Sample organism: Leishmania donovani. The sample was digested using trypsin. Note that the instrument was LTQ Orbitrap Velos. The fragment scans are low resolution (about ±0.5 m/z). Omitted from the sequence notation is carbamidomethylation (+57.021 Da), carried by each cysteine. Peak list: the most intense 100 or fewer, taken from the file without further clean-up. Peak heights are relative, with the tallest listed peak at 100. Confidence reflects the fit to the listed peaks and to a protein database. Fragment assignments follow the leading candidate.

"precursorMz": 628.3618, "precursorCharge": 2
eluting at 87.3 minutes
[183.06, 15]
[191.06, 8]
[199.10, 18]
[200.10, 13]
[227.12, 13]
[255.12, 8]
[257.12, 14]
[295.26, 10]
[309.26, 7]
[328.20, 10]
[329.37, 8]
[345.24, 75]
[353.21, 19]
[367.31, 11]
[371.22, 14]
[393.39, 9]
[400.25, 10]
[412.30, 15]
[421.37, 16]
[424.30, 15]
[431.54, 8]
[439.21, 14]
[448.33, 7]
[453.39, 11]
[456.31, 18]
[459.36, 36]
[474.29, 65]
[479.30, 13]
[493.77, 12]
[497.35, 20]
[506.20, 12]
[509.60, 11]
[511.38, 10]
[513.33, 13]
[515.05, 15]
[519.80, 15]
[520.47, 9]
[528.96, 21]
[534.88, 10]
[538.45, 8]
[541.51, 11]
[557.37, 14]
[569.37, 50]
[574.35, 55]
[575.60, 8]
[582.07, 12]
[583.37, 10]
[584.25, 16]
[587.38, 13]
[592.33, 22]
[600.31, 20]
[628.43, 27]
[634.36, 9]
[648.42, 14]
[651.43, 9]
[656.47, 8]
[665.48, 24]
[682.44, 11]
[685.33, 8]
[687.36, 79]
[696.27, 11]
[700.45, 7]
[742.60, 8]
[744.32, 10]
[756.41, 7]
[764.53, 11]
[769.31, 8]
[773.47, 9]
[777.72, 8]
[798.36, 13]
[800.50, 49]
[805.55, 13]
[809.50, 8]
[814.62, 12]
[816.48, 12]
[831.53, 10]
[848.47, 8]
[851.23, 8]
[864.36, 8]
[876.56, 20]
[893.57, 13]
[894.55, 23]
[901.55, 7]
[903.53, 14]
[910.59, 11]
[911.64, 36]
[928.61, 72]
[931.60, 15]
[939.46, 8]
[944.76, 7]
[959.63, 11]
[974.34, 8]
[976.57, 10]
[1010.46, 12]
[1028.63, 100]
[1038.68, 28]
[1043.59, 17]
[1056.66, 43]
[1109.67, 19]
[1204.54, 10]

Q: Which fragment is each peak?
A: 183.06 is b2-NH3, 328.20 is b3, 439.21 is b4-NH3, 456.31 is b4, 459.36 is y4, 528.96 is y9++, 557.37 is y5-NH3, 569.37 is b5, 574.35 is y5, 682.44 is b6, 687.36 is y6, 800.50 is y7, 893.57 is b8-NH3, 910.59 is b8, 928.61 is y8, 1038.68 is b9 or y9-H2O, 1056.66 is y9, 1109.67 is b10

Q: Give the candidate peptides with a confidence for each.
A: AQQQLIDLQAK
Certainty: secure

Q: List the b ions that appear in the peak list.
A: b3, b4, b5, b6, b8 and b10.

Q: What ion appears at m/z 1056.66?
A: At m/z 1056.66: y9, corresponding to the last 9 residues (QQLIDLQAK), charge 1+.

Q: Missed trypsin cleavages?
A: No missed cleavages.